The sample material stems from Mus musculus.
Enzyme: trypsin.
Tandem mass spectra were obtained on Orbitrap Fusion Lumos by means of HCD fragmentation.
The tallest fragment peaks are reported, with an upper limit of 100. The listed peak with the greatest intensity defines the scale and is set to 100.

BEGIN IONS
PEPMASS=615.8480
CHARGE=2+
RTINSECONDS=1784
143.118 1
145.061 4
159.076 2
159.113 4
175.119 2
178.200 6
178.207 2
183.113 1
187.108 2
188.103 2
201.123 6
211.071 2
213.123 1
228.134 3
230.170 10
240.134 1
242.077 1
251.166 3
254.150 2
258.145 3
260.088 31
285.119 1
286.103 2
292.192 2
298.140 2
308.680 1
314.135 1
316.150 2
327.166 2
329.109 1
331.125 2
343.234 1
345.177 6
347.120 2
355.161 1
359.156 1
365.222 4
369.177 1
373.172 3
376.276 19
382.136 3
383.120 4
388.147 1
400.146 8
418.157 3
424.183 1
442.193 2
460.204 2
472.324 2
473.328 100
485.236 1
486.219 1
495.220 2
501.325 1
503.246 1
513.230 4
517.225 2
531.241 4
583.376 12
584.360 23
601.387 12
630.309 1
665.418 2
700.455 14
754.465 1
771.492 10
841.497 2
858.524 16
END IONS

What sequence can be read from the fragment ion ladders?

The 2+ precursor at m/z 615.8480 corresponds to a neutral mass of 1229.681 Da.

y series (read from the C-terminus; start 19.018, water plus a proton):
y1 376.276: +357.258 = K(+229.16)
y2 473.328: +97.052 = P
y3 601.387: +128.059 = Q
y4 700.455: +99.068 = V
y5 771.492: +71.037 = A
y6 858.524: +87.032 = S
MH+ exceeds the last y ion by 372.16, corresponding to tentatively W + W

Start at 1.007 (a proton) and follow the b series from the N-terminus:
b2 145.061: +144.054 = possibly G + S (order not shown)
b3 260.088: +115.027 = D
b4 373.172: +113.084 = L/I
b5 460.204: +87.032 = S
b6 531.241: +71.037 = A
b7 630.309: +99.068 = V
Gap between the last b ion and the whole peptide (MH+, less water): 582.37 = a gap (residues unknown)

So far the sequence reads <144.054>DLSAVQPK[TMT6plex], with masses in place of the unread parts. Read L as L or I.

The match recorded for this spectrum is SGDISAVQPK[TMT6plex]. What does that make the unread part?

Gap 144.054 -> SG (144.053)
The peptide's calculated mass is 1229.682 Da.

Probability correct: 99%
Ion assignments:
| m/z | ion |
|---|---|
| 145.06 | b2 |
| 159.08 | int SA |
| 183.11 | int IS-H2O |
| 201.12 | int IS |
| 228.13 | int VQ |
| 230.17 | tag ion |
| 240.13 | int SAV-H2O |
| 242.08 | b3-H2O |
| 258.15 | int SAV |
| 260.09 | b3 |
| 298.14 | int DIS-H2O |
| 316.15 | int DIS |
| 345.18 | a4 |
| 355.16 | b4-H2O |
| 373.17 | b4 |
| 376.28 | y1 |
| 442.19 | b5-H2O |
| 460.20 | b5 |
| 473.33 | y2 |
| 503.25 | a6 |
| 513.23 | b6-H2O |
| 531.24 | b6 |
| 583.38 | y3-H2O |
| 584.36 | y3-NH3 |
| 601.39 | y3 |
| 630.31 | b7 |
| 700.46 | y4 |
| 754.47 | y5-NH3 |
| 771.49 | y5 |
| 841.50 | y6-NH3 |
| 858.52 | y6 |